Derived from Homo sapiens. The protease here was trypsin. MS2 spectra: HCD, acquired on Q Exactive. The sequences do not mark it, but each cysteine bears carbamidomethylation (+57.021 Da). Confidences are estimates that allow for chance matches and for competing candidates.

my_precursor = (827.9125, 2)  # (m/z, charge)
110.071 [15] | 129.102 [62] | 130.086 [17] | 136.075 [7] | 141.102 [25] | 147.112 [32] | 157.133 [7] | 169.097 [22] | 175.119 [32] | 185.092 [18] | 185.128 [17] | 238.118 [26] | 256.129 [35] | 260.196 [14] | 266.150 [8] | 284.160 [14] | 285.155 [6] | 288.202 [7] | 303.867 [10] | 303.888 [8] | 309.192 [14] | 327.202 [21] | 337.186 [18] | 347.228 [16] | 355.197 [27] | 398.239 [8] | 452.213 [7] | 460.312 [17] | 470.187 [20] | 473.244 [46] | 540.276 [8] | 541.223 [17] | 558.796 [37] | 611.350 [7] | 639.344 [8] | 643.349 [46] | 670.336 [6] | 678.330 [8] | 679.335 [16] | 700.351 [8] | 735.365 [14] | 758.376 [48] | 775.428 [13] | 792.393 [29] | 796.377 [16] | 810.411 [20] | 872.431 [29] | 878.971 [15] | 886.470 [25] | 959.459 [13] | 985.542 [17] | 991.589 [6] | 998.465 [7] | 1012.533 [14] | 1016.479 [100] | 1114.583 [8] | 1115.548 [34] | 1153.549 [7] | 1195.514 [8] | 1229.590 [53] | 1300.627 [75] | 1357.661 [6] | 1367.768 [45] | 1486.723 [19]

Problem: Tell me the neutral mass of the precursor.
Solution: Computed: 1653.810 Da. Method: (m/z − 1.00728) × 2.

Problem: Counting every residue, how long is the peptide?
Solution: 16 residues.

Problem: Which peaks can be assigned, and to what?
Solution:
m/z 110.071: Imm-H
m/z 129.102: y1-H2O+
m/z 130.086: y1-NH3+
m/z 141.102: a2+
m/z 147.112: y1+
m/z 169.097: b2+
m/z 185.092: int. PS
m/z 238.118: b3-H2O+
m/z 256.129: b3+
m/z 260.196: y2+
m/z 266.150: int. PSV-H2O
m/z 284.160: int. PSV
m/z 285.155: int. VAN
m/z 327.202: a4+
m/z 337.186: b4-H2O+
m/z 347.228: y3+
m/z 355.197: b4+
m/z 452.213: b10-NH3++
m/z 460.312: y4+
m/z 540.276: b6+
m/z 611.350: a7+
m/z 639.344: b7+
m/z 679.335: b8-NH3+
m/z 700.351: y13++
m/z 735.365: y6+
m/z 792.393: y15++
m/z 872.431: y7+
m/z 959.459: y8+
m/z 998.465: y9-H2O+
m/z 1016.479: y9+
m/z 1115.548: y10+
m/z 1195.514: b12+
m/z 1229.590: y11+
m/z 1300.627: y12+
m/z 1486.723: y14+

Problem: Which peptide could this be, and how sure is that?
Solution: APSVANVGSHCDLSLK
Confidence in the match: 99%

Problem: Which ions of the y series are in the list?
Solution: y1, y2, y3, y4, y6, y7, y8, y9, y10, y11, y12, y13, y14 and y15.

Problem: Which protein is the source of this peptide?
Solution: Filamin-A (FLNA, P21333), residues 2150 to 2165.

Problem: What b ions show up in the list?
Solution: b2, b3, b4, b6, b7 and b12.